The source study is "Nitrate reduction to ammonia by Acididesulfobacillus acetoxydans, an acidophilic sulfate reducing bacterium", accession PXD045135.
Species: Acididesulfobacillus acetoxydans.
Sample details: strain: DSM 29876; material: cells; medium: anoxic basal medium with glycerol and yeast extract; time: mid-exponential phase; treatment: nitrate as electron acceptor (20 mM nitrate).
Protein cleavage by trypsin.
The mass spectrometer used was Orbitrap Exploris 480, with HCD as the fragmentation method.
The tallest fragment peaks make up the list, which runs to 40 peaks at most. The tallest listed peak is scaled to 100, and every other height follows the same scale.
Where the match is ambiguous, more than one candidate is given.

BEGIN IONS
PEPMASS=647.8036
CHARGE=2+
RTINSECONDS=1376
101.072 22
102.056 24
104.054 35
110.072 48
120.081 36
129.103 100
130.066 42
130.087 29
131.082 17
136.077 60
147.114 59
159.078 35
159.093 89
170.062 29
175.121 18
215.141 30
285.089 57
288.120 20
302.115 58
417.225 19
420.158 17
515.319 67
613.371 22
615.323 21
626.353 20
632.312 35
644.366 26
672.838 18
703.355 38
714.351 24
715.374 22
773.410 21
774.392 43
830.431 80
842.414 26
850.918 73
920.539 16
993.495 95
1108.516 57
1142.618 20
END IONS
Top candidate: WDYGEEPSALK - 0.99
Modified residues: none
Calculated monoisotopic mass: 1293.5877 Da
Mass error: +3.8 ppm
Matched intensity: 53%
Species: Acididesulfobacillus acetoxydans
Measured neutral mass: 1293.593 Da
Peak annotations:
102.056: E immonium
129.103: y1-H2O
130.087: y1-NH3
131.082: int(SA-CO)
136.077: Y immonium
147.114: y1
159.078: int(SA)
159.093: W immonium
302.115: b2
515.319: y5
626.353: y6-H2O
644.366: y6
773.410: y7
830.431: y8
993.495: y9
1108.516: y10
Probably mixed in: AWRAEEEKTGVSLQDIAASQAGNR, charge 4, m/z 647.58; its peaks: y1 175.121, y4 417.225, y6 632.312, y7 703.355, y8 774.392